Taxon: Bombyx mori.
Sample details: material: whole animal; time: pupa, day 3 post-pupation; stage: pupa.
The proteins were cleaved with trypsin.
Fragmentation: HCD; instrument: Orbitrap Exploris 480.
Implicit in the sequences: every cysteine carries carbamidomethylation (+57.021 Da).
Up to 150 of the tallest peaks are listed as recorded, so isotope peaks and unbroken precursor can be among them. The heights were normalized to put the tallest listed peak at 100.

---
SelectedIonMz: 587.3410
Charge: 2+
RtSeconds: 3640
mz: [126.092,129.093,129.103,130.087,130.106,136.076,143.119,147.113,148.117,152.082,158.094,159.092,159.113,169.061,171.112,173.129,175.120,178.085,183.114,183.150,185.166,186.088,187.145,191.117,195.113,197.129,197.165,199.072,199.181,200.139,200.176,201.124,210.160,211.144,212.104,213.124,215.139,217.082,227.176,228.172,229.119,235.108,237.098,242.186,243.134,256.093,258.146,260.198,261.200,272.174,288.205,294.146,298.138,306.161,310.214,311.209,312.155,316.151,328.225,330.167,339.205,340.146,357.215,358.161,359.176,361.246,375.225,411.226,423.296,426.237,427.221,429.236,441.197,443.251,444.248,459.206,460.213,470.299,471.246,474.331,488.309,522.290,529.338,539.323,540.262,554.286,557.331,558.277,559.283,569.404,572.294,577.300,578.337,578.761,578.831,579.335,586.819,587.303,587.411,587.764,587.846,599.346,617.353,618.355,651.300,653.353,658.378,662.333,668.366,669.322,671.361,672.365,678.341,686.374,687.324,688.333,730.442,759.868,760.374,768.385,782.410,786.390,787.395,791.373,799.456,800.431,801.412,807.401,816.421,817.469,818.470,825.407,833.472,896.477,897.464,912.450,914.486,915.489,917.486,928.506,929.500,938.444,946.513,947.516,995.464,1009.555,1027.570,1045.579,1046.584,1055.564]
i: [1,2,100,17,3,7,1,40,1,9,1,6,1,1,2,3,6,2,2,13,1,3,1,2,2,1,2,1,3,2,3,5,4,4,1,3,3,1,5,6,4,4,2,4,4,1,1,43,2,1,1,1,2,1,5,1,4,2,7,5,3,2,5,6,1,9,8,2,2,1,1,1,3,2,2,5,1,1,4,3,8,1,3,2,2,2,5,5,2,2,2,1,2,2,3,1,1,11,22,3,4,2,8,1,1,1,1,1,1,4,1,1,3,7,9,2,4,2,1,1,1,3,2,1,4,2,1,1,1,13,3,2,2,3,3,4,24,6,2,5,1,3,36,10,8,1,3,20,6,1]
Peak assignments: 129.103: y1-H2O, 260.198: y2, 147.113: y1, 946.513: y8, 914.486: b8, 1045.579: y9, 130.087: y1-NH3, 817.469: y7, 947.516: y8 13C, 488.309: y4, 375.225: y3, 617.353: y5, 686.374: b6, 1046.584: y9 13C, 915.489: b8 13C, 358.161: internal-ELD, 228.172: b2, 201.124: internal-SI, 928.506: y8-H2O, 357.215: b3, 330.167: internal-ESI, 459.206: internal-ESIE, 557.331: b5, 229.119: internal-VE, 312.155: internal-ESI-H2O, 242.186: y2-H2O, 799.456: b7, 730.442: y6, 211.144: b2-NH3, 471.246: internal-IELD, 210.160: b2-H2O, 243.134: internal-IE, 897.464: b8-NH3, 130.106: y1-H2O 13C, 578.831: precursor-NH3(2+), 200.176: a2, 818.470: y7 13C, 339.205: b3-H2O, 529.338: a5, 173.129: internal-SI-CO, 1027.570: b9, 896.477: b8-H2O, 215.139: internal-IE-CO, 444.248: b4, 261.200: y2 13C, 316.151: internal-VES, 539.323: b5-H2O, 443.251: internal-SIEL, 599.346: y5-H2O, 578.337: precursor-H2O(2+), 298.138: internal-VES-H2O, 183.114: internal-SI-H2O, 199.072: internal-ES-H2O, 668.366: b6-H2O, 618.355: y5 13C, 217.082: internal-ES, 658.378: a6, 429.236: internal-VESI, 427.221: b4-NH3, 426.237: b4-H2O, 1009.555: b9-H2O, 148.117: y1 13C, 460.213: internal-ESIE 13C, 579.335: precursor-NH3(2+) 13C, 470.299: y4-H2O
Match: KVESIELDIK 0.99
Modified residues: none
Molecular formula: C52H92N12O18
Calculated monoisotopic mass: 1172.6653 Da
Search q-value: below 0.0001
Source protein: Trifunctional purine biosynthetic protein adenosine-3 (A0A8R1WJ54)
Location: 45-54
Organism: Bombyx mori
Observed mass: 1172.667 Da